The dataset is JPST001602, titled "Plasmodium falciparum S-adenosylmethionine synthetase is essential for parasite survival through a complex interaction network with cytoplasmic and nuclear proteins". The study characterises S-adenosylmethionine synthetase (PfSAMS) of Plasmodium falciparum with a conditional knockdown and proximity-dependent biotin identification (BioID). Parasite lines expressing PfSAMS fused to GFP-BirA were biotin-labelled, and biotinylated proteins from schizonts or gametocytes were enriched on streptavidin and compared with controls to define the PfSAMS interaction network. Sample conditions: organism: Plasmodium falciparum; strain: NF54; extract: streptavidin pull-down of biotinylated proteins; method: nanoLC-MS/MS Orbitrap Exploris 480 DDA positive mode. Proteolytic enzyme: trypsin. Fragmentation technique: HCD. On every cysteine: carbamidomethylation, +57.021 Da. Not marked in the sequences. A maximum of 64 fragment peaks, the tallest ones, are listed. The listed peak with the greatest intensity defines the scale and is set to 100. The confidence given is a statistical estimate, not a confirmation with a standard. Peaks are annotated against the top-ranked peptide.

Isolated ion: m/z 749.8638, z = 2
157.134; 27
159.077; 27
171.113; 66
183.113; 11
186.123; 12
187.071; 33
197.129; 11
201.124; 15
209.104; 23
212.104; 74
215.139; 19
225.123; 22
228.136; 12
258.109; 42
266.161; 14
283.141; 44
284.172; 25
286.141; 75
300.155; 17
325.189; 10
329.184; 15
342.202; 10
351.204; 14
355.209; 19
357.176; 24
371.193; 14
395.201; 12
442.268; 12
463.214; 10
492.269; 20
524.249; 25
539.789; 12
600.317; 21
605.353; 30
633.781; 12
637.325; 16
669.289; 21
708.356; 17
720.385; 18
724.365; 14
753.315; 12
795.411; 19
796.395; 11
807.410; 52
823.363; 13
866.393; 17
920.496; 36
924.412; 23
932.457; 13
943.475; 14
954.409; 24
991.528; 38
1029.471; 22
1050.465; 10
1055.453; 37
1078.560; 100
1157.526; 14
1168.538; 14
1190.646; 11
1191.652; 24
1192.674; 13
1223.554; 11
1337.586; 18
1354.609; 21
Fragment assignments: 395.201 y3; 524.249 y4; 753.315 y6; 866.393 y7; 1029.471 y8; 1157.526 y9; 342.202 b3; 225.123 b2-H2O; 215.139 a2
Top hit: [Acetyl]-SIVQYINDEGYR
Match confidence: probable
Other possibilities: nothing close
Mods: acetylation on the N-terminus
Elemental formula: C66H99N17O23
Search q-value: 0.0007
Precursor neutral mass: 1497.713 Da